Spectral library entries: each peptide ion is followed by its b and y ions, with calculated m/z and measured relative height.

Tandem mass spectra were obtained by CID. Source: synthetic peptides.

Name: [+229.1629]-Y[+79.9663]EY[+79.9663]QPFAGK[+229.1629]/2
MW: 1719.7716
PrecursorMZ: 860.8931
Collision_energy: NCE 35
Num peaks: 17
374.731 3 y5++
376.276 100 y1+
433.297 15 y2+
473.200 55 b1+
504.334 17 y3+
602.242 8 b2+
651.403 4 y4+
748.456 44 y5+
845.272 8 b3+
876.514 5 y6+
973.331 33 b4+
1070.383 2 b5+
1119.544 5 y7+
1217.452 12 b6+
1248.586 4 y8+
1288.489 14 b7+
1345.510 5 b8+

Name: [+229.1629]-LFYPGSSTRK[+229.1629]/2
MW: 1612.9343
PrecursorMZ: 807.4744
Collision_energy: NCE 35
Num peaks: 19
343.254 23 b1+
376.276 17 y1+
481.285 8 y7++
490.323 53 b2+
532.377 2 y2+
562.817 6 y8++
619.840 9 b9++
633.424 3 y3+
636.351 6 y9++
653.386 65 b3+
720.457 9 y4+
750.439 4 b4+
864.510 6 y6+
894.492 2 b6+
961.563 100 y7+
1082.572 2 b8+
1124.626 36 y8+
1238.673 13 b9+
1271.695 41 y9+

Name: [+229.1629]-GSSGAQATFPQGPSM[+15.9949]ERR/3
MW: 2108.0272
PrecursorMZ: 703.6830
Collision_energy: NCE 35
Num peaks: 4
331.220 50 y2+
889.458 50 b8+
976.463 50 y8+
1036.526 100 b9+

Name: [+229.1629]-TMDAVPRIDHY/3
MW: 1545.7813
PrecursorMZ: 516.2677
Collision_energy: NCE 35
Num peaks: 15
182.081 8 y1+
319.140 7 y2+
400.706 14 y6++
434.167 4 y3+
450.240 5 y7++
462.258 59 b2+
485.759 55 y8++
500.776 11 b7++
557.318 2 b8++
577.285 66 b3+
614.831 86 b9++
648.322 26 b4+
683.361 100 b10++
747.391 6 b5+
800.405 23 y6+

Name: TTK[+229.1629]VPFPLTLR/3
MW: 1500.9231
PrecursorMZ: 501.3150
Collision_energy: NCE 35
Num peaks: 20
175.119 3 y1+
203.103 3 b2+
280.684 9 b3++
300.197 12 y5++
330.218 39 b4++
378.744 6 b5++
389.251 3 y3+
422.258 57 y7++
452.279 39 b6++
471.792 8 y8++
557.347 2 b8++
560.361 50 b3+
599.388 59 y5+
607.871 1 b9++
650.421 5 y9++
659.429 47 b4+
664.413 1 b10++
746.456 6 y6+
843.509 100 y7+
903.550 4 b6+

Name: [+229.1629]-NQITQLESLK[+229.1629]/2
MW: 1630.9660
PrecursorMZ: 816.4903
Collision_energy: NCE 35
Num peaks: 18
344.213 27 b1+
376.276 75 y1+
472.272 77 b2+
473.792 17 y6++
489.360 25 y2+
576.392 100 y3+
585.356 79 b3+
686.403 37 b4+
705.434 61 y4+
818.518 1 y5+
927.546 41 b6+
946.577 24 y6+
1047.625 93 y7+
1056.589 70 b7+
1143.621 26 b8+
1160.709 34 y8+
1256.705 19 b9+
1288.767 18 y9+

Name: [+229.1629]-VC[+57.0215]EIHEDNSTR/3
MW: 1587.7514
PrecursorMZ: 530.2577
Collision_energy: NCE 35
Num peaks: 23
175.119 10 y1+
239.124 1 y4++
276.167 2 y2+
329.239 6 b1+
363.199 3 y3+
429.689 57 y7++
434.731 28 b5++
477.242 42 y4+
486.231 74 y8++
489.269 13 b2+
499.252 36 b6++
550.752 5 y9++
556.766 30 b7++
592.269 41 y5+
613.787 9 b8++
618.312 100 b3+
630.767 4 y10++
657.303 22 b9++
707.827 10 b10++
721.311 90 y6+
731.396 76 b4+
858.370 23 y7+
868.455 3 b5+

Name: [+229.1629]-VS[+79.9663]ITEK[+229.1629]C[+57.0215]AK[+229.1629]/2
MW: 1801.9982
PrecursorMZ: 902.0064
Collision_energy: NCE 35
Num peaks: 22
329.239 7 b1+
376.276 37 y1+
447.313 8 y2+
482.804 4 y4++
496.237 3 b2+
547.326 2 y5++
597.849 7 y6++
607.344 12 y3+
609.321 4 b3+
654.391 9 y7++
678.854 7 b7++
710.369 7 b4+
714.372 100 b8++
737.891 13 y8++
839.411 25 b5+
964.601 34 y4+
1093.644 10 y5+
1194.692 26 y6+
1196.669 5 b6+
1307.776 15 y7+
1427.737 7 b8+
1474.774 4 y8+

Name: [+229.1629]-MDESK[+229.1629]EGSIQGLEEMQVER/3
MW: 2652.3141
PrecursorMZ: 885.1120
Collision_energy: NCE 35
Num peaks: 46
304.162 3 y2+
361.211 7 b1+
403.230 5 y3+
460.711 1 y7++
476.238 55 b2+
517.253 2 y8++
525.289 16 b5++
531.289 8 y4+
545.763 3 y9++
589.810 33 b6++
605.280 23 b3+
662.329 64 y5+
666.335 1 y11++
692.312 5 b4+
709.851 19 y12++
718.379 32 b9++
738.362 3 y13++
782.408 65 b10++
791.372 35 y6+
802.883 6 y14++
810.919 37 b11++
867.461 40 b12++
920.414 25 y7+
931.982 54 b13++
996.503 36 b14++
1025.028 43 y16++
1033.498 13 y8+
1049.570 5 b5+
1062.024 2 b15++
1089.549 75 y17++
1090.520 100 y9+
1126.053 16 b16++
1147.063 32 y18++
1175.587 17 b17++
1178.613 6 b6+
1218.578 25 y10+
1235.634 4 b7+
1240.109 45 b18++
1322.666 4 b8+
1331.662 11 y11+
1418.694 7 y12+
1435.750 5 b9+
1475.716 23 y13+
1563.809 1 b10+
1604.758 5 y14+
1620.830 1 b11+